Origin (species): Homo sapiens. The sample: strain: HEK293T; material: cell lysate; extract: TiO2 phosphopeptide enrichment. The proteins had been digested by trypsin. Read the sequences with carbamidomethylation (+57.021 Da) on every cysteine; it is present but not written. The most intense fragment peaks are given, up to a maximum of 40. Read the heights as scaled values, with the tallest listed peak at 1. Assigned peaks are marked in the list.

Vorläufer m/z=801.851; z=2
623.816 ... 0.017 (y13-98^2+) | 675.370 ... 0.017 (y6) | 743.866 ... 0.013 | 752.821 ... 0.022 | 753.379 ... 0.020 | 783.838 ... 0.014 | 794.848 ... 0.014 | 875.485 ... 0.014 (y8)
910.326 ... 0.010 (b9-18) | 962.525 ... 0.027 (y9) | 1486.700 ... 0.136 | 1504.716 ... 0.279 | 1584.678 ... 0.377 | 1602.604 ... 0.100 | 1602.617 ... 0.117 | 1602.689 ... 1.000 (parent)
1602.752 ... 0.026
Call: EEAS(+79.97)GSSVTAEEAKK
Confidence in the match: 0.45
Competing matches: EEASGS(+79.97)SVTAEEAKK (0.35); EEASGSS(+79.97)VTAEEAKK (0.05)
Protein: X-ray repair cross-complementing protein 5 (XRCC5, P13010)
Residues: 689-703
Observed mass: 1601.687 Da